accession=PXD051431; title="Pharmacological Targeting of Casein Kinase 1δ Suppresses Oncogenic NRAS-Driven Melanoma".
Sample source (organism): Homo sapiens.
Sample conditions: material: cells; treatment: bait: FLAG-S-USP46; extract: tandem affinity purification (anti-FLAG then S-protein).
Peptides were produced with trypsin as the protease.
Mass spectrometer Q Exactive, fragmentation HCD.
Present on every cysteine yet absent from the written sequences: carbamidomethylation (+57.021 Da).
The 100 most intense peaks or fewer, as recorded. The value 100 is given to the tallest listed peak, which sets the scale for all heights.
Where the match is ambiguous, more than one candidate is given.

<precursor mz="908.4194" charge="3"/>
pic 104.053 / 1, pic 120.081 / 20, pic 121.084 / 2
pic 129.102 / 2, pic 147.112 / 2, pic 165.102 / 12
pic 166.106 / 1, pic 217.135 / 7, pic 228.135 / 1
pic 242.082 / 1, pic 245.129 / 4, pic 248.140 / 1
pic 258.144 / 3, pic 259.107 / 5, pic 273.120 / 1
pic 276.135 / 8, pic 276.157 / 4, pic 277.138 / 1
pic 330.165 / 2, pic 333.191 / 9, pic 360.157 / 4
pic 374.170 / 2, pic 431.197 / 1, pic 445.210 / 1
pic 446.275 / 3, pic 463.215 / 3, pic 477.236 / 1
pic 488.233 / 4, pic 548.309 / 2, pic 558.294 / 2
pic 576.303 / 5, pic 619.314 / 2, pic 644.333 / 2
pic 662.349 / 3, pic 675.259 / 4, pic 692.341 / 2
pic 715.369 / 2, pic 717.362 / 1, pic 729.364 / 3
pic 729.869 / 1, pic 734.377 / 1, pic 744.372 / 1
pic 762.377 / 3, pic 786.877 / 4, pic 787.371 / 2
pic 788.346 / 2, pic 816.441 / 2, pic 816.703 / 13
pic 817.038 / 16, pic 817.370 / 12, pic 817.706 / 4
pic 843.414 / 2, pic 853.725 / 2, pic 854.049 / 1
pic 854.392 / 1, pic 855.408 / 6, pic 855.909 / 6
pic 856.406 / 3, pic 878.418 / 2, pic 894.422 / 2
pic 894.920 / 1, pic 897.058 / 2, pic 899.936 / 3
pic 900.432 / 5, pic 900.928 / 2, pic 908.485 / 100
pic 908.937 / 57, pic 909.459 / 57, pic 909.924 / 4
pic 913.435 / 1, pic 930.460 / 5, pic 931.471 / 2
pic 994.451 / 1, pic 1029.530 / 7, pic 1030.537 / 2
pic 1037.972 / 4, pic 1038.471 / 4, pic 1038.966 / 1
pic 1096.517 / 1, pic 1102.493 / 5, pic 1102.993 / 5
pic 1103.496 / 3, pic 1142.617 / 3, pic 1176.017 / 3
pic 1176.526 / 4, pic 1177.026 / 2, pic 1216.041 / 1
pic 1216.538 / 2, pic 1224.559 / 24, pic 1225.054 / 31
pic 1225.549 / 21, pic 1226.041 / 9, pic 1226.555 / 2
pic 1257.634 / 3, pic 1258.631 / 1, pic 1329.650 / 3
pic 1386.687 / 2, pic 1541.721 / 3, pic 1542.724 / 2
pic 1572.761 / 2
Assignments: 619.31 y5 | 1096.52 y9 | 855.41 y14²⁺ | 994.45 y16²⁺ | 1037.97 y17²⁺ | 1102.49 y18²⁺ | 1176.02 y19²⁺ | 1224.56 y20²⁺ | 816.70 y20³⁺ | 276.14 b2 | 1216.04 y20-NH3²⁺ | 259.11 b2-NH3 | 248.14 a2 | 374.17 internal PFE | 120.08 Imm-F | 121.08 Imm-F+i | 277.14 b2+i | 817.04 y20³⁺+i | 817.37 y20³⁺+2i | 817.71 y20³⁺+3i | 855.91 y14²⁺+i | 856.41 y14²⁺+2i | 1038.47 y17²⁺+i | 1038.97 y17²⁺+2i | 1102.99 y18²⁺+i | 1103.50 y18²⁺+2i | 1176.53 y19²⁺+i | 1177.03 y19²⁺+2i | 1216.54 y20-NH3²⁺+i | 1225.05 y20²⁺+i | 1225.55 y20²⁺+2i | 1226.04 y20²⁺+3i
Best hit: FQPFESYDSRPCLPEHNPYRPS (0.90)
Modified residues: only the fixed ones
Matched intensity: 36%
Source protein: A-kinase anchor protein 8 (AKAP8, O43823)
Residues: 128-149
Neutral mass: 2722.236 Da
Termini: one end was not made by the enzyme
Residues the ladder does not order: F1-Q2, Y7-D8, S9-L13, P14-N17, P18-S22